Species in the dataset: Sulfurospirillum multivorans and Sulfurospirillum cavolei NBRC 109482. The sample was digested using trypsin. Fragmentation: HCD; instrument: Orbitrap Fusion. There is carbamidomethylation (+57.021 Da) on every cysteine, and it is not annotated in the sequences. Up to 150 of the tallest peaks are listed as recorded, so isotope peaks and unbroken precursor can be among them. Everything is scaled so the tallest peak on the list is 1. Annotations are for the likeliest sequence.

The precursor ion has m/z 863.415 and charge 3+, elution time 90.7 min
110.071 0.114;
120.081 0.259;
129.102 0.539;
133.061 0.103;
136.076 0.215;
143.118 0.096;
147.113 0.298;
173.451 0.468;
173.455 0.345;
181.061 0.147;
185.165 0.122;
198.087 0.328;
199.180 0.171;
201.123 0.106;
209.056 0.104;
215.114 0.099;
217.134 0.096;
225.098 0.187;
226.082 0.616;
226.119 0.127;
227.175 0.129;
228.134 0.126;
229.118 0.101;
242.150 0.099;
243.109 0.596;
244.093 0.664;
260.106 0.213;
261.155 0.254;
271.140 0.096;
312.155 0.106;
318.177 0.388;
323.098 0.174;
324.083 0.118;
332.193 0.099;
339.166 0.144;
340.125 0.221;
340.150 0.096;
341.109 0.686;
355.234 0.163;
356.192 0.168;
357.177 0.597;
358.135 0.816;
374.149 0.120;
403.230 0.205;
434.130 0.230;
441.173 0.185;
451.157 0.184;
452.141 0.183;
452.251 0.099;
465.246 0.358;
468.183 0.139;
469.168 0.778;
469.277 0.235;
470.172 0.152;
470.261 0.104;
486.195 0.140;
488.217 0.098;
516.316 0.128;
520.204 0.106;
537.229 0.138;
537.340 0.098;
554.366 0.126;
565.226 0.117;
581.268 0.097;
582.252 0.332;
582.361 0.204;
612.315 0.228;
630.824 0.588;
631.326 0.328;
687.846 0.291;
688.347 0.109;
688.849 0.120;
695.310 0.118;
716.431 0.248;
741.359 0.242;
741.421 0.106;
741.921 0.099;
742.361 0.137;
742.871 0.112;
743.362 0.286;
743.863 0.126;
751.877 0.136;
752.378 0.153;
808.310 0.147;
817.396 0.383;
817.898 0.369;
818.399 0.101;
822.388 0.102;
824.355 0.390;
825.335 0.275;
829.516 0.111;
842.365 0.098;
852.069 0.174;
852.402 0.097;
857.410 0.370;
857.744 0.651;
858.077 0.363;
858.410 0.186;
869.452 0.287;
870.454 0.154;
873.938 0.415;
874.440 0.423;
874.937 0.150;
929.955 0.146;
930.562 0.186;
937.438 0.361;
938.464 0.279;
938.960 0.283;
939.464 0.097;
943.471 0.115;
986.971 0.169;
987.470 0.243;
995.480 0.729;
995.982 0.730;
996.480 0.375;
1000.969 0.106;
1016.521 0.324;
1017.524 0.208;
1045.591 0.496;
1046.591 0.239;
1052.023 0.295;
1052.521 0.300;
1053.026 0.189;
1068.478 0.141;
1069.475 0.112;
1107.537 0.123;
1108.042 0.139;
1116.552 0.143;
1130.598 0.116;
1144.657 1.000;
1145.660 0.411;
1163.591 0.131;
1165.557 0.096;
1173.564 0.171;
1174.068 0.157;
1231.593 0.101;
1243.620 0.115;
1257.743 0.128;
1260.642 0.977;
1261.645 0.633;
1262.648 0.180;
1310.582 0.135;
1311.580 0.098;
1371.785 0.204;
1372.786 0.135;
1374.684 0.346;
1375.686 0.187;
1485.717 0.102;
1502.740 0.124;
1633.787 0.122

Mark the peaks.
147.11: y1+
261.16: y2+
318.18: y3+
465.25: y4+
612.32: y5+
741.36: y6+
869.45: y7+
1016.52: y8+
1163.59: y9+
1260.64: y10+
630.82: y10++
1374.68: y11+
687.85: y11++
1502.74: y12+
751.88: y12++
1633.79: y13+
817.40: y13++
873.94: y14++
938.46: y15++
995.48: y16++
1052.02: y17++
1173.56: y19++
243.11: b2+
358.14: b3+
486.20: b4+
842.37: b7+
129.10: y1-H2O+
1243.62: y10-NH3+
1485.72: y12-NH3+
743.36: y12-NH3++
986.97: y16-NH3++
1107.54: y18-NH3++
225.10: b2-H2O+
226.08: b2-NH3+
340.13: b3-H2O+
341.11: b3-NH3+
468.18: b4-H2O+
469.17: b4-NH3+
581.27: b5-H2O+
582.25: b5-NH3+
695.31: b6-H2O+
824.36: b7-H2O+
825.34: b7-NH3+
937.44: b8-H2O+
1068.48: b9-H2O+
1310.58: b11-H2O+
215.11: a2+
857.41: parent-H2O+++
857.74: parent-NH3+++
228.13: int(LN)
242.15: int(QL)
244.09: int(DQ)
260.11: int(MQ)
356.19: int(QLN)
357.18: int(DQL)
374.15: int(MQN)
470.26: int(LNEL)
488.22: int(NELM)
120.08: F immonium
470.17: b4-NH3+ 13C
631.33: y10++ 13C
688.35: y11++ 13C
688.85: y11++ 13C2
742.36: y6+ 13C
743.86: y12-NH3++ 13C
752.38: y12++ 13C
817.90: y13++ 13C
818.40: y13++ 13C2
858.08: parent-NH3+++ 13C
858.41: parent-NH3+++ 13C2
870.45: y7+ 13C
874.44: y14++ 13C
874.94: y14++ 13C2
938.96: y15++ 13C
939.46: y15++ 13C2
987.47: y16-NH3++ 13C
995.98: y16++ 13C
996.48: y16++ 13C2
1017.52: y8+ 13C
1052.52: y17++ 13C
1053.03: y17++ 13C2
1069.48: b9-H2O+ 13C
1108.04: y18-NH3++ 13C
1174.07: y19++ 13C
1261.65: y10+ 13C
1262.65: y10+ 13C2
1311.58: b11-H2O+ 13C
1375.69: y11+ 13C

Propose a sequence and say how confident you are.
QNDQLNELMQNPFFKEFFGNK
ID confidence: secure, 99%

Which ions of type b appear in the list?
b2, b3, b4 and b7.

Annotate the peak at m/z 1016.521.
The identity of the m/z 1016.521 peak is y8+: the last 8 residues (FKEFFGNK), charge 1+.

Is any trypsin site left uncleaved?
The number of missed sites is 1: after K15.

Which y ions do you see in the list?
y1, y2, y3, y4, y5, y6, y7, y8, y9, y10, y11, y12, y13, y14, y15, y16, y17 and y19.